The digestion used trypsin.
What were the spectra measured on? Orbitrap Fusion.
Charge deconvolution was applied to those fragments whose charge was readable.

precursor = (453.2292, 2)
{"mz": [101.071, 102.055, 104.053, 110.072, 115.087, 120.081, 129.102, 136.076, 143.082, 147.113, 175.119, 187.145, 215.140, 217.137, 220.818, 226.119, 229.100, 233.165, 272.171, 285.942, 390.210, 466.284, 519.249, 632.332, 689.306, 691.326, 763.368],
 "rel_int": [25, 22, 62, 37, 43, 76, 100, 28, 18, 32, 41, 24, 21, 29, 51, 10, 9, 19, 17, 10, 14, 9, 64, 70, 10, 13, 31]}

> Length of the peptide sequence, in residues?
Peptide length = 8 residues.

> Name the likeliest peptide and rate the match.
AAMLEQSR, 0.99

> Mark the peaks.
101.071 [immonium Q], 102.055 [immonium E], 104.053 [immonium M], 115.087 [a_2], 143.082 [b_2], 175.119 [y_1], 390.210 [y_3], 519.249 [y_4], 632.332 [y_5], 763.368 [y_6]

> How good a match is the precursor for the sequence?
That is an error of +0.2 ppm, since the calculated m/z is 453.2291.

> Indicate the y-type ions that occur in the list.
y1, y3, y4, y5 and y6.

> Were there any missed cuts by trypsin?
No missed cleavages.

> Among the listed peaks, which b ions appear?
b2.